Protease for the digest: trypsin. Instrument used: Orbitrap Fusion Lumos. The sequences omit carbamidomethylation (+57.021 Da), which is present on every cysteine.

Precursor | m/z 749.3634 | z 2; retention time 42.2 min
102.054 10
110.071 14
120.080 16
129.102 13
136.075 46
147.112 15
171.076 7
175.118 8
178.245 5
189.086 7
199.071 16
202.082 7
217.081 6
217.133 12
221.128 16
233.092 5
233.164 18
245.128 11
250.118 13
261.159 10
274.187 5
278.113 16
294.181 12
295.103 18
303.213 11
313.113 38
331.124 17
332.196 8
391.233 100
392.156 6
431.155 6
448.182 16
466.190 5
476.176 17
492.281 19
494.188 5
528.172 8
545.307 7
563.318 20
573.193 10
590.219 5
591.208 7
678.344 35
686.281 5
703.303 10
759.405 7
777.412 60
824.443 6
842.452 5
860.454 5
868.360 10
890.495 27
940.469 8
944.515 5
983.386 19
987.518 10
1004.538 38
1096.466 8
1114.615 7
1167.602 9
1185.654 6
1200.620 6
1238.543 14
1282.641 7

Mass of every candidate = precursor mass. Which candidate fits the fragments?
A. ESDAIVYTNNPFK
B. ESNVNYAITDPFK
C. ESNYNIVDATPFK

C
b and y ion matches: 4 for A, 6 for B and 13 for C.

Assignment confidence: 99%
Annotated peaks: {"102.054": "a1", "120.080": "Imm-F", "129.102": "y1-H2O", "136.075": "Imm-Y", "147.112": "y1", "189.086": "a2", "199.071": "b2-H2O", "202.082": "internal-SN", "217.081": "b2", "217.133": "internal-PF-CO", "245.128": "internal-PF", "250.118": "internal-NY-CO", "278.113": "internal-NY", "294.181": "y2", "313.113": "b3-H2O", "331.124": "b3", "391.233": "y3", "392.156": "internal-NYN", "466.190": "a4", "476.176": "b4-H2O", "492.281": "y4", "494.188": "b4", "545.307": "y5-H2O", "563.318": "y5", "590.219": "b5-H2O", "591.208": "b5-NH3", "678.344": "y6", "703.303": "b6-H2O", "759.405": "y7-H2O", "777.412": "y7", "890.495": "y8", "987.518": "y9-NH3", "1004.538": "y9", "1167.602": "y10"}